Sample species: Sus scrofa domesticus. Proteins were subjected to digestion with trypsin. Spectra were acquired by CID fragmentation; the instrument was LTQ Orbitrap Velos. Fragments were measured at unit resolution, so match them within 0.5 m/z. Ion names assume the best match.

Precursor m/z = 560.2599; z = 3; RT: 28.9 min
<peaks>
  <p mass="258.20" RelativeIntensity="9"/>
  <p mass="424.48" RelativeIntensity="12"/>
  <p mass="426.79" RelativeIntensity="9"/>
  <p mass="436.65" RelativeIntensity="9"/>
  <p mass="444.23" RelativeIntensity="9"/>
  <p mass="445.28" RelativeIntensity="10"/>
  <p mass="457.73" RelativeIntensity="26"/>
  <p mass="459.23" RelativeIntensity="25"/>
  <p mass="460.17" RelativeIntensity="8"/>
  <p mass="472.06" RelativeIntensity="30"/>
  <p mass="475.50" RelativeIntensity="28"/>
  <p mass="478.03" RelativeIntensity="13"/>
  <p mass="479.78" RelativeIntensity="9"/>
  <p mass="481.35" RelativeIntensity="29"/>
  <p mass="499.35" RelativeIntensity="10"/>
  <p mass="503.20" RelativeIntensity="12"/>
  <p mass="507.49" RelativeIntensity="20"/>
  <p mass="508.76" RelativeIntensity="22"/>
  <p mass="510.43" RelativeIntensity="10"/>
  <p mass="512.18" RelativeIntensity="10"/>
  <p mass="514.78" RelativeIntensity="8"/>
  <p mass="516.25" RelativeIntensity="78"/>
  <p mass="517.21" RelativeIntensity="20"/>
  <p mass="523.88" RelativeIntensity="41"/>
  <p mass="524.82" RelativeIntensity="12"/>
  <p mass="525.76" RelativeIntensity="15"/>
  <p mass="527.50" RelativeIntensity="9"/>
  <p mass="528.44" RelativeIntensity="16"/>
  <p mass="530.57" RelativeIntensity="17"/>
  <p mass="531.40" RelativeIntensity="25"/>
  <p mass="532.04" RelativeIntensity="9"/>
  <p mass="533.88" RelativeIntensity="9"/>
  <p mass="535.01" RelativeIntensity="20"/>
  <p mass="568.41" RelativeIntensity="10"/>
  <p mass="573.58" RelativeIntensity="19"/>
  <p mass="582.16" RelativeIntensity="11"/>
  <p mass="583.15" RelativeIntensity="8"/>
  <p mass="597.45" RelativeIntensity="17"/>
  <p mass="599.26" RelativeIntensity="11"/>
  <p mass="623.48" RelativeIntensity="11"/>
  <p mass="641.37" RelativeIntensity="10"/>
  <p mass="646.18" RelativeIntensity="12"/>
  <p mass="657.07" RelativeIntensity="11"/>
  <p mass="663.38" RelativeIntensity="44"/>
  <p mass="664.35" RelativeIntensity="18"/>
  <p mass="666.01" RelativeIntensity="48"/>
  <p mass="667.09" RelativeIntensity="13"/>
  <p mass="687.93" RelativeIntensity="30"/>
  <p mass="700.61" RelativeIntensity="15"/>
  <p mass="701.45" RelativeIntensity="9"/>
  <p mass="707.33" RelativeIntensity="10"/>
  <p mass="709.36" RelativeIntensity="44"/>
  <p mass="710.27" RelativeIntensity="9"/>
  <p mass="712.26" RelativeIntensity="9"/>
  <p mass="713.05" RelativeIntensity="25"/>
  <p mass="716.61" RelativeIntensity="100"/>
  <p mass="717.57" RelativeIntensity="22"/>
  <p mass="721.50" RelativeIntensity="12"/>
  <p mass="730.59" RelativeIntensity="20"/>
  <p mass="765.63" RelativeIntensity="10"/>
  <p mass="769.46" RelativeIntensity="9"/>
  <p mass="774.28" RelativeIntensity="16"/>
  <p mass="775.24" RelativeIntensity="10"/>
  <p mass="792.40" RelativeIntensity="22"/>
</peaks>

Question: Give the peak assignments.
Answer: 459.23 = y_4, 516.25 = y_5 +G, 663.38 = y_6 +F, 792.40 = y_7 +E, 597.45 = y_10^2 +KLC[+57.0215], 666.01 = y_11^2 +H, 716.61 = y_12^2 +T, 508.76 = b_8^2, 709.36 = b_6-H2O, 444.23 = b_7^2 or y_11^3, 460.17 = y_4 iso1, 517.21 = y_5 iso1, 664.35 = y_6 iso1, 710.27 = b_6-H2O iso1

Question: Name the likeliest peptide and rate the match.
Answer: SC[+57.0215]THKLC[+57.0215]EFGGLNR
Est. probability: 90%

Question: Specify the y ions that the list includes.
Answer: y4, y5, y6, y7, y10, y11 and y12.

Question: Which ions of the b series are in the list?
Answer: b8.

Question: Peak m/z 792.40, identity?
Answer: The signal at m/z 792.40 is annotated y_7: the last 7 residues (EFGGLNR), charge 1+.